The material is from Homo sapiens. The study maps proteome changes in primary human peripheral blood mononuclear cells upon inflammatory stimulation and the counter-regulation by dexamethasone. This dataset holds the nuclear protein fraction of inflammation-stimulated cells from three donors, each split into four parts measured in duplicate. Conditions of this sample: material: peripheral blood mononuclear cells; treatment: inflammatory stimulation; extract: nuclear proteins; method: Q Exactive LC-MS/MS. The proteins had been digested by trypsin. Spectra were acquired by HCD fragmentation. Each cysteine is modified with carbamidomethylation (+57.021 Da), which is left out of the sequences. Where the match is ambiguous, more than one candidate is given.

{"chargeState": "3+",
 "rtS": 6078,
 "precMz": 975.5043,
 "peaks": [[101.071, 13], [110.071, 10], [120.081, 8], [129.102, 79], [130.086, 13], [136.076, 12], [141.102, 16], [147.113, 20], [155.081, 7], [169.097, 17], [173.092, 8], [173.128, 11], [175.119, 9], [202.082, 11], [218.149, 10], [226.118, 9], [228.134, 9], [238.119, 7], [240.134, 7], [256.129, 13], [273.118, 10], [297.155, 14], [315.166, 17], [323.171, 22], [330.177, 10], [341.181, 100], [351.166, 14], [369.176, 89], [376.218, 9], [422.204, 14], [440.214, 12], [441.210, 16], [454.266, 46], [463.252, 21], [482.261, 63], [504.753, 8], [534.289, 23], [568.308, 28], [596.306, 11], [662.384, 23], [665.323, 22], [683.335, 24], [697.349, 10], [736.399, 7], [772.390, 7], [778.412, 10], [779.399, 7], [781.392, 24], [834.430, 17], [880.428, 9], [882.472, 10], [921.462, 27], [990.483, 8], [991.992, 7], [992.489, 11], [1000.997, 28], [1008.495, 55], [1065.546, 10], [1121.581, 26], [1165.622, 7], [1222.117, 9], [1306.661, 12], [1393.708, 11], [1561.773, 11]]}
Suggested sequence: [-17.0265]-QGSLINSLKPSGPTPASGQLSSGDKASGTAK
Confidence: high
Calculated monoisotopic mass: 2923.4887 Da | Precursor error: +0.8 ppm | Bond coverage: 19 of 30 | Species: Homo sapiens | Neutral mass: 2923.491 Da
Annotation: [(101.071, "Imm-Q"), (129.102, "y1-18"), (130.086, "y1-17"), (141.102, "int. PA-28"), (147.113, "y1"), (155.081, "int. GP"), (169.097, "int. PA"), (173.092, "int. TA"), (202.082, "int. NS"), (218.149, "y2"), (228.134, "int. IN"), (238.119, "int. GPT-18"), (256.129, "int. GPT"), (273.118, "int. SGQ"), (297.155, "int. INS-18"), (315.166, "int. INS"), (341.181, "a4"), (351.166, "b4-18"), (369.176, "b4"), (376.218, "y4"), (440.214, "int. PSGPT"), (441.210, "int. PASGQ"), (454.266, "a5"), (463.252, "y5"), (482.261, "b5"), (504.753, "y11^2"), (534.289, "y6"), (568.308, "a6"), (596.306, "b6"), (662.384, "y7"), (665.323, "b7-18"), (683.335, "b7"), (697.349, "y15^2"), (772.390, "y17-18^2"), (778.412, "b8-18"), (779.399, "b8-17"), (781.392, "y17^2"), (834.430, "y9"), (921.462, "y10"), (990.483, "y11-18"), (991.992, "y22-18^2"), (992.489, "y22-17^2"), (1000.997, "y22^2"), (1008.495, "y11"), (1065.546, "b23-18^2"), (1121.581, "y12"), (1165.622, "b12"), (1222.117, "y26^2"), (1306.661, "y14"), (1561.773, "y17")]